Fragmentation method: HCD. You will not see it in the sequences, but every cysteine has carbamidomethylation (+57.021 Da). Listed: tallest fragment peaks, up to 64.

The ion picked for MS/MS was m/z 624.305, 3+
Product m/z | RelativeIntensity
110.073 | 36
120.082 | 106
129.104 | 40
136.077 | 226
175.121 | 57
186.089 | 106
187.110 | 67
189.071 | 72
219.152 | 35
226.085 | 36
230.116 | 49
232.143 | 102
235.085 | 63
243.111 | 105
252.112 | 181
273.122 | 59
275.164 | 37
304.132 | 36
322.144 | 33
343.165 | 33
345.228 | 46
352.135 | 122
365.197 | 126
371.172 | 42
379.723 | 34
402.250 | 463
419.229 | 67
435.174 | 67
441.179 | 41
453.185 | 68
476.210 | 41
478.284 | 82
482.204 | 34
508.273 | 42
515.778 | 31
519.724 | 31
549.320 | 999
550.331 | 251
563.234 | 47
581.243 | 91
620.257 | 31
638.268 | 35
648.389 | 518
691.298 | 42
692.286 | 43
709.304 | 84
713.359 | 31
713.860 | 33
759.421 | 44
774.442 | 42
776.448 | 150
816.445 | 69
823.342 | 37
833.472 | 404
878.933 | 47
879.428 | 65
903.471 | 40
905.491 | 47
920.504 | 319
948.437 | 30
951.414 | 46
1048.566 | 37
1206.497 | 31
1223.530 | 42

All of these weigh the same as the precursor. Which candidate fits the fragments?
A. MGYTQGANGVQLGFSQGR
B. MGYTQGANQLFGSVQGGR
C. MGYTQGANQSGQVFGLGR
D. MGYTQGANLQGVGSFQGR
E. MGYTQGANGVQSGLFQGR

Option C: MGYTQGANQSGQVFGLGR. The b and y ion matches total 10 for A, 12 for B, 20 for C, 10 for D and 10 for E.

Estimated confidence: near certain
Ions assigned: y5 549.320, y6 648.389, y4 402.250, y8 833.472, y9 920.504, Imm-Y 136.077, y7 776.448, b3 352.135, Imm-F 120.082, QG internal 186.089, NQ internal 243.111, y2 232.143, b5 581.243, b7 709.304, b2 189.071, y8-17 816.445, b4 453.185, b4-18 435.174, QSG internal 273.122, y1 175.121, TQ internal 230.116, b5-18 563.234, y3 345.228, b9 951.414, y7-17 759.421, b7-18 691.298, QGAN internal 371.172, b12 1223.530, y9-17 903.471, b8 823.342, y5^2 275.164, y10 1048.566, GYT-18 internal 304.132, b6 638.268, GYT internal 322.144, b12-17 1206.497, b6-18 620.257, y10-18^2 515.778